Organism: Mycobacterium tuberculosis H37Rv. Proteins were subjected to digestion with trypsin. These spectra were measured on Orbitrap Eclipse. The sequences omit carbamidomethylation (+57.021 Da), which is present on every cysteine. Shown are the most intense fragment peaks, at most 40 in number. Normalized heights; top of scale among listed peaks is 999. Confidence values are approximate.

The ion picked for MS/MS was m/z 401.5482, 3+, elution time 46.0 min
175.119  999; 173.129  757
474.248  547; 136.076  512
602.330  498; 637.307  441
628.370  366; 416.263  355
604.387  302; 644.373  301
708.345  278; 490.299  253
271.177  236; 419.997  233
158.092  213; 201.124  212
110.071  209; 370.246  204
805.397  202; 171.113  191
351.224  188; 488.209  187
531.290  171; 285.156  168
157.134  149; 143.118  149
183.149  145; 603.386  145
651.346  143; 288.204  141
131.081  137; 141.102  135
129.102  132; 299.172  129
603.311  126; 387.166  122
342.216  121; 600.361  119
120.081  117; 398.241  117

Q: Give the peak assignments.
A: {"y1": 175.12, "y4": 474.25, "y5": 637.31, "y6": 708.35, "y7": 805.40, "b2": 171.11, "b4": 285.16, "b5": 398.24, "y1-NH3": 158.09, "a2": 143.12, "a5": 370.25, "AGGI internal": 299.17, "imm(Y)": 136.08}

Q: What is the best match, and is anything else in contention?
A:
- VAGGIPAYGNQR, near certain

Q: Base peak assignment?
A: The peak at m/z 175.119 comes from y1, that is, the last residue (R), charge 1+.